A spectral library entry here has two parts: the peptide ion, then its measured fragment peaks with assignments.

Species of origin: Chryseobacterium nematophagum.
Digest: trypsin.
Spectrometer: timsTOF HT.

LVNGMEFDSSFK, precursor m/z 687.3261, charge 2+
299.133: 259;
303.110: 508 [internal NGM];
309.153: 306;
327.201: 450 [b3];
328.209: 320;
381.214: 586 [y3];
390.199: 285;
405.175: 253;
415.124: 336;
432.156: 336 [internal NGME];
468.242: 1716 [y4];
505.222: 392;
543.330: 527;
543.341: 335;
564.729: 259;
572.243: 1031 [y10-18^2+];
572.732: 381 [y10-17^2+];
581.249: 477 [y10^2+];
583.264: 335;
583.275: 1312 [y5];
604.293: 781;
628.341: 312;
678.303: 320;
678.809: 476 [p-17^2+];
694.254: 398;
704.363: 254;
712.325: 381 [y6-18];
730.341: 3901 [y6];
734.428: 526;
741.315: 344;
790.961: 268;
804.402: 732;
805.417: 621;
841.370: 550 [y7-18];
841.379: 555;
843.476: 307;
851.392: 305;
859.368: 1627;
859.385: 5283 [y7];
942.391: 273;
964.490: 285;
968.477: 1223;
968.500: 509;
988.591: 348;
990.422: 2137 [y8];
998.577: 355;
1013.426: 281;
1047.444: 3318 [y9];
1057.429: 257;
1058.436: 282;
1085.641: 491;
1108.432: 473;
1144.456: 1315 [y10-17];
1144.475: 997;
1161.490: 9999 [y10];
1241.534: 371;
1260.553: 1183 [y11];
1270.549: 328;
1308.677: 274;
1356.632: 582;
1357.604: 314;
1373.733: 698;
1373.767: 1182;
1374.637: 924
Confidence: 0.99

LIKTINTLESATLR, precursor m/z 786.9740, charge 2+
261.156: 115;
333.127: 167;
355.272: 304 [b3];
438.306: 228 [b4-18];
440.252: 200;
456.320: 680 [b4];
547.315: 289 [y5];
551.393: 635 [b5-18];
569.397: 136 [b5];
605.832: 236;
636.373: 232;
664.880: 593 [y12-18^2+];
665.367: 109 [y12-17^2+];
674.364: 110;
674.887: 112;
676.347: 109;
676.361: 236 [y6];
676.381: 156;
677.368: 359;
683.440: 226 [b6];
789.445: 528 [y7];
790.460: 135;
862.545: 105;
890.491: 292 [y8];
897.552: 102;
897.582: 104 [b8];
927.432: 113;
1004.538: 1391 [y9];
1004.565: 128;
1040.525: 158;
1117.622: 784 [y10];
1218.663: 1067 [y11];
1219.693: 276;
1346.766: 4624 [y12];
1347.795: 337;
1459.850: 744 [y13];
1537.895: 277;
1554.917: 1163;
1572.774: 310;
1572.933: 9999 [p];
1573.703: 223;
1574.946: 2741
Confidence: 0.99

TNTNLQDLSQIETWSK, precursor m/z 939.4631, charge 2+
317.142: 327 [b3];
413.174: 565 [b4-18];
420.223: 582 [y3];
508.293: 361;
516.284: 488;
521.271: 1498 [y4];
521.274: 785;
526.264: 709 [b5-18];
527.245: 841 [b5-17];
544.275: 2331 [b5];
560.219: 472;
650.315: 2866 [y5];
653.269: 344;
654.294: 549;
654.315: 330 [b6-18];
668.325: 340;
672.315: 370;
672.333: 1271 [b6];
752.327: 344;
763.398: 1797 [y6];
767.392: 399;
787.359: 1203 [b7];
822.925: 346 [y14-18^2+];
850.464: 407;
851.498: 344;
854.420: 513;
854.425: 489;
873.459: 327 [y7-18];
883.412: 616 [b8-17];
883.427: 438;
891.444: 420;
891.464: 904 [y7];
899.436: 895;
902.453: 370;
908.899: 344;
909.386: 390;
909.453: 317;
930.904: 369;
932.434: 411;
978.488: 2546 [y8];
979.512: 599;
1017.480: 645;
1091.584: 1193 [y9];
1115.528: 317 [b10];
1206.603: 2553 [y10];
1210.601: 428 [b11-18];
1229.623: 361;
1334.650: 1472;
1334.667: 829 [y11];
1447.738: 601 [y12];
1561.781: 541 [y13];
1652.753: 359;
1662.837: 1669 [y14];
1760.856: 374;
1767.776: 419;
1783.928: 436;
1816.772: 488;
1816.834: 526;
1842.906: 668;
1859.906: 4106;
1877.802: 3615;
1877.931: 9999 [p];
1878.888: 3254;
1879.014: 453
Confidence: 0.99